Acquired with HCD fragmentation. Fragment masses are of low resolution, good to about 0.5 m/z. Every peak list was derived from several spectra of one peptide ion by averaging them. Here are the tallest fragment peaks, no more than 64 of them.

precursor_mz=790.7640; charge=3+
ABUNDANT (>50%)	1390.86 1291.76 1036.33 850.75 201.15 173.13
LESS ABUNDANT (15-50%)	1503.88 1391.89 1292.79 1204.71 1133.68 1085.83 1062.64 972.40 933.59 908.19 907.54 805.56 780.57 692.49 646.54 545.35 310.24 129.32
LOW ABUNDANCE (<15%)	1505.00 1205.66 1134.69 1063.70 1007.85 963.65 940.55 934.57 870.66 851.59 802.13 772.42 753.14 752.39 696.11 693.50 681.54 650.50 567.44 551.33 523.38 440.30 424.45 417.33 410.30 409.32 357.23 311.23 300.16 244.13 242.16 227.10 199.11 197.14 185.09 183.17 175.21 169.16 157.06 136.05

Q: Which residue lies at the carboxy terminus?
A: Arginine [R].

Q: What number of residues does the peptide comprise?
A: Number of residues: 24.

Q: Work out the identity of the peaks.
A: 1291.76 = y13, 173.13 = a2, 850.75 = y17^2+, 201.15 = b2, 1036.33 = y21^2+, 1390.86 = y14, 692.49 = y7, 1292.79 = y13 13C, 1204.71 = y12, 1133.68 = y11, 1085.83 = y22^2+, 545.35 = y6, 1391.89 = y14 13C, 1503.88 = y15, 1062.64 = y10, 933.59 = y9, 805.56 = y8, 907.54 = y18^2+, 972.40 = y19^2+, 646.54 = y13^2+, 1134.69 = y11 13C, 1007.85 = y20^2+, 752.39 = y15^2+, 696.11 = y14^2+, 1205.66 = y12 13C, 693.50 = y7 13C, 1505.00 = y15 13C, 300.16 = b3, 567.44 = y11^2+ or y17^3+, 175.21 = y1, 417.33 = y4, 357.23 = b4, 183.17 = b2-18, 934.57 = y9 13C, 802.13 = y16^2+, 1063.70 = y10 13C

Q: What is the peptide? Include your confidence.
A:
1) SLVGAENPVLVSAAEQIFGAGGKR	99%

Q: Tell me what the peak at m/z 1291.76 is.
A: The peak at m/z 1291.76 is the ion y13, which here means the last 13 residues (SAAEQIFGAGGKR), charge 1+.

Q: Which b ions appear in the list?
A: b2, b3 and b4.

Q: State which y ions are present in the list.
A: y1, y4, y6, y7, y8, y9, y10, y11, y12, y13, y14, y15, y16, y17, y18, y19, y20, y21 and y22.